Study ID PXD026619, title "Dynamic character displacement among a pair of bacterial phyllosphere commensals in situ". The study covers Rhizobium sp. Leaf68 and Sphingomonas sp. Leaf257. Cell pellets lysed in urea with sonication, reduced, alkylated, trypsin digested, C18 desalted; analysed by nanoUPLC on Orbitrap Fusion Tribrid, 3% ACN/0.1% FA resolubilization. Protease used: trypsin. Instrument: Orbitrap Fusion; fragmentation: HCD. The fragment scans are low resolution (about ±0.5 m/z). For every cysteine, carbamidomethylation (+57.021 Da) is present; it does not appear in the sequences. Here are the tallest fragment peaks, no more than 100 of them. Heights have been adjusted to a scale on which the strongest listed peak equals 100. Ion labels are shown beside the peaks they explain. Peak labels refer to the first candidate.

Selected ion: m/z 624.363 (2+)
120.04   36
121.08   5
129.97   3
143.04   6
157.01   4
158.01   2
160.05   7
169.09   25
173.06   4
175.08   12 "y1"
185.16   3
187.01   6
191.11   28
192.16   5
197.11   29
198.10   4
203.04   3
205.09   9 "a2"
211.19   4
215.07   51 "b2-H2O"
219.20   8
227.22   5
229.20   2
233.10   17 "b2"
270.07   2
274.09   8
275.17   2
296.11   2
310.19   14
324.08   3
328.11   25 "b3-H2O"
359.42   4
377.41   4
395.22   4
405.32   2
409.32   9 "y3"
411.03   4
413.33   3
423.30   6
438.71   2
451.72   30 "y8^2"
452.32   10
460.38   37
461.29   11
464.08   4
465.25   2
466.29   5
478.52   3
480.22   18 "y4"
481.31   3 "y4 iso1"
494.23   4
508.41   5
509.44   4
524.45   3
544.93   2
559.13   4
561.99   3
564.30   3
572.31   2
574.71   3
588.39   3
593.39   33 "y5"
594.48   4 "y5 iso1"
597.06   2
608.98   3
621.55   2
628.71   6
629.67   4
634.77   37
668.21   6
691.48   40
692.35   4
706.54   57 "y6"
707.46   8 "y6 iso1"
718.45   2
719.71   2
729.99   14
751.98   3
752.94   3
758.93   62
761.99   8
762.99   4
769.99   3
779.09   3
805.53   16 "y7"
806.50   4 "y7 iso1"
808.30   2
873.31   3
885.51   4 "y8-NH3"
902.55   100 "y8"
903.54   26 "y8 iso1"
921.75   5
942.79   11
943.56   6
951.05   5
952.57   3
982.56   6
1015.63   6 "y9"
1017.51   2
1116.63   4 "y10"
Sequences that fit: {"MTLPVILAYAR": 0.99}
Chemical formula: C58H98N14O14S
Calculated mass: 1246.7108 Da
Bond coverage: 9 of 10
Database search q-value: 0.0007
Residues the ladder does not order: Y9-A10